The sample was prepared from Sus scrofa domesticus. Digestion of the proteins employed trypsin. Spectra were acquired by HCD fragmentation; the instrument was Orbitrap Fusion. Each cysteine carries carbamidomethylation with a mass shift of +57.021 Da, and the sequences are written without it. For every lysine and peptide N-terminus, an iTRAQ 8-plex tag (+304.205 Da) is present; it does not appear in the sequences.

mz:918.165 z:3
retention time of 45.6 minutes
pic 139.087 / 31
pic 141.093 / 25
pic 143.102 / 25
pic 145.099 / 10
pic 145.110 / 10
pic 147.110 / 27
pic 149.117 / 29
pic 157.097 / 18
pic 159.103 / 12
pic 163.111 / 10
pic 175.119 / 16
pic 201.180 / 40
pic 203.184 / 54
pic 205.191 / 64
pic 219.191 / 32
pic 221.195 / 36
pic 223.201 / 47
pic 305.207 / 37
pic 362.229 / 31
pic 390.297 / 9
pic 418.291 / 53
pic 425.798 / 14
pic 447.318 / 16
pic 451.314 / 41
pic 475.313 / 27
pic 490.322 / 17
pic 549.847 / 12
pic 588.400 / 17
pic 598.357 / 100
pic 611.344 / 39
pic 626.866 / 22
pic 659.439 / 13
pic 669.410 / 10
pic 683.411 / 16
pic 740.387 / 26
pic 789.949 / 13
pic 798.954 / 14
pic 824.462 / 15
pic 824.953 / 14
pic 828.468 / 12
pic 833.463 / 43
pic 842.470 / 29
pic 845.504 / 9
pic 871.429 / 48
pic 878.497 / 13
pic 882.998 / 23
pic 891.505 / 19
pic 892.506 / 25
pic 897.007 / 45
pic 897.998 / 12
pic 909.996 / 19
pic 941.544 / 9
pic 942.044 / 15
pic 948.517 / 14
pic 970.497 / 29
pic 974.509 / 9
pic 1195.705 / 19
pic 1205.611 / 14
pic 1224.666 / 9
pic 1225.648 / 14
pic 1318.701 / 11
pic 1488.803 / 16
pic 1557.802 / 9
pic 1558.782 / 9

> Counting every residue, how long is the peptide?
Its length is 17 residues.

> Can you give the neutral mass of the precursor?
The expression (m/z − 1.00728) × 3 evaluates to 2751.473 Da.

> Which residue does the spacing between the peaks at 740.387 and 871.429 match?
The gap comes to 131.042. The residue that fits is methionine (M), residue mass 131.040.

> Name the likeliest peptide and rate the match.
LKETN(deam)GLSGSSVVMECK
Conf.: near certain

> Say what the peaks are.
390.297	a1
418.291	b1
425.798	b2++
451.314	y1
490.322	b3++
598.357	b5++
611.344	y2
626.866	b6++
683.411	b7++
740.387	y3
789.949	b10-H2O++
798.954	b10++
833.463	b11-H2O++
842.470	b11++
871.429	y4
882.998	b12-H2O++
941.544	b13++
942.044	b13++ M+1
970.497	y5
1195.705	b5
1557.802	y12

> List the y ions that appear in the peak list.
y1, y2, y3, y4, y5 and y12.